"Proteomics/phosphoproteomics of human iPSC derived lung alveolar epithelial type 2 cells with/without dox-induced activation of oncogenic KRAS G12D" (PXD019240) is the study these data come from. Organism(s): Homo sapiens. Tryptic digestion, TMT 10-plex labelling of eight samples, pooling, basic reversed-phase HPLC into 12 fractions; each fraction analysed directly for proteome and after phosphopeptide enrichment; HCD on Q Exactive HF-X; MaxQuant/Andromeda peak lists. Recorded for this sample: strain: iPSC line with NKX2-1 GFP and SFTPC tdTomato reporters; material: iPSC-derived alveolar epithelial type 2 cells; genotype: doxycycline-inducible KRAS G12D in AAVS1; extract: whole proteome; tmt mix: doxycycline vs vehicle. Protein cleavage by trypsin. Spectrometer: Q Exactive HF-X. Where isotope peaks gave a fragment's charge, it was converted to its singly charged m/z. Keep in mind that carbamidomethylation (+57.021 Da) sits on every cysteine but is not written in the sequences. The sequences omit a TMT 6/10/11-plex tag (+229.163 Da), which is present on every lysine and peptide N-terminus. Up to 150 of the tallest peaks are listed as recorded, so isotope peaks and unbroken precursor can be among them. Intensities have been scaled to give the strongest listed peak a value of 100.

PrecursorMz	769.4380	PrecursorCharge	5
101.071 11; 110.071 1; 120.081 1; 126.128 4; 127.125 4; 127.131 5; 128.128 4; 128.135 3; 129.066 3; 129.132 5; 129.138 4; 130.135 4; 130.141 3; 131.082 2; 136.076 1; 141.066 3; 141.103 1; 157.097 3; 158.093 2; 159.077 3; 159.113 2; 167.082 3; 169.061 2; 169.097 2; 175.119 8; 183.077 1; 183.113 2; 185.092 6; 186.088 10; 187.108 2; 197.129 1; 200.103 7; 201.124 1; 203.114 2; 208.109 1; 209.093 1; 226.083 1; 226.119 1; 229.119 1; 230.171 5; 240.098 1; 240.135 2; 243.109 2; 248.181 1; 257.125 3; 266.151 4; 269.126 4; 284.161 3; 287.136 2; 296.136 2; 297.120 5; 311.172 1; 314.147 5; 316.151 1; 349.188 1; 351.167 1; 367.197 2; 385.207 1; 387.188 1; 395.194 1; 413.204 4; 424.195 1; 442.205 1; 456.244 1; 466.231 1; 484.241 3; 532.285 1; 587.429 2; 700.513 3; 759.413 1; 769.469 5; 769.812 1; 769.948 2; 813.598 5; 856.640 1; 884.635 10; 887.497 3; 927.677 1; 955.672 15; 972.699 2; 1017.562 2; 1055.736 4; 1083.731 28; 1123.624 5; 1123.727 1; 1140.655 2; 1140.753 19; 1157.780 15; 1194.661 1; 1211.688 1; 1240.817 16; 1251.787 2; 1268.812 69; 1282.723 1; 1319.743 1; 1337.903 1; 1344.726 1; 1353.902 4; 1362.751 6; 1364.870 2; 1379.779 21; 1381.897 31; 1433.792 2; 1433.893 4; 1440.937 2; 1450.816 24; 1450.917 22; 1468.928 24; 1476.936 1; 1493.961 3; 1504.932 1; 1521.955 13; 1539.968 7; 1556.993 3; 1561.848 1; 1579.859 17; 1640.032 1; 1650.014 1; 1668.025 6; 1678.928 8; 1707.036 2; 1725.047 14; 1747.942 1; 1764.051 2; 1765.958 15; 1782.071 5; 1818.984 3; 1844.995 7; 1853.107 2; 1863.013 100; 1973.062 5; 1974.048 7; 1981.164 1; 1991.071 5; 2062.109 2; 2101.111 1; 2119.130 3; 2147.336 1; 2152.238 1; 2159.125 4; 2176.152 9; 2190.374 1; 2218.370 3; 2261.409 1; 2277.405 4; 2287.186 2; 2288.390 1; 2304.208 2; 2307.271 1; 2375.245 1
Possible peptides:
1. KILAAQGQLSAQGGAQPSVEAPAAPRPTATQLTR [99%]
Elemental formula: C161[13C]8H286N48[15N]2O51 | Precursor mass error: +0.1 ppm | Explained intensity: 89% | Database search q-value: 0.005 | From protein: Mitochondrial glutamate carrier 1 (SLC25A22, Q9H936) | Species: Homo sapiens | Order not fixed by the main ion series: P25-R26, P27-T33
Peak identities:
* 175.119 = y1
* 887.497 = y8
* 1140.655 = y10
* 1211.688 = y11
* 1282.723 = y12
* 1379.779 = y13
* 1450.816 = y14
* 1579.859 = y15
* 1678.928 = y16
* 1765.958 = y17
* 1863.013 = y18
* 1991.071 = y19
* 2062.109 = y20
* 2119.130 = y21
* 2176.152 = y22
* 2304.208 = y23
* 2375.245 = y24
* 587.429 = b1
* 700.513 = b2
* 813.598 = b3
* 884.635 = b4
* 955.672 = b5
* 1083.731 = b6
* 1140.753 = b7
* 1268.812 = b8
* 1381.897 = b9
* 1468.928 = b10
* 1539.968 = b11
* 1668.025 = b12
* 1725.047 = b13
* 1782.071 = b14
* 1853.107 = b15
* 1981.164 = b16
* 158.093 = y1-NH3
* 1123.624 = y10-NH3
* 1194.661 = y11-NH3
* 1362.751 = y13-NH3
* 1433.792 = y14-NH3
* 1561.848 = y15-H2O
* 1747.942 = y17-H2O
* 1844.995 = y18-H2O
* 1973.062 = y19-H2O
* 1974.048 = y19-NH3
* 2101.111 = y21-H2O
* 2159.125 = y22-NH3
* 2287.186 = y23-NH3
* 1123.727 = b7-NH3
* 1251.787 = b8-NH3
* 1364.870 = b9-NH3
* 1450.917 = b10-H2O
* 1521.955 = b11-H2O
* 1650.014 = b12-H2O
* 1707.036 = b13-H2O
* 1764.051 = b14-H2O
* 856.640 = a4
* 927.677 = a5
* 1055.736 = a6
* 1240.817 = a8
* 1353.902 = a9
* 1440.937 = a10
* 1640.032 = a12
* 129.066 = int GA
* 131.082 = int SA-CO
* 141.066 = int SA-H2O
* 141.103 = int AP-CO
* 157.097 = int PS-CO
* 159.077 = int SA
* 159.113 = int SV-CO
* 167.082 = int PS-H2O
* 169.097 = int AP
* 183.113 = int LS-H2O
* 185.092 = int PS
* 186.088 = int QG
* 187.108 = int SV
* 200.103 = int AQ
* 201.124 = int LS
* 226.119 = int QP
* 229.119 = int VE
* 240.135 = int APA
* 243.109 = int QGG
* 257.125 = int AQG
* 266.151 = int PSV-H2O
* 269.126 = int SAQ-H2O
* 284.161 = int PSV
* 287.136 = int SAQ
* 311.172 = int APAA
* 314.147 = int QGQ
* 316.151 = int SVE
* 387.188 = int SVEA
* 413.204 = int PSVE
* 484.241 = int PSVEA
* 101.071 = Imm-Q
* 230.171 = whole tag
* 126.128 = reporter ion
* 127.125 = reporter ion
* 127.131 = reporter ion
* 128.128 = reporter ion
* 128.135 = reporter ion
* 129.132 = reporter ion
* 129.138 = reporter ion
* 130.135 = reporter ion
* 130.141 = reporter ion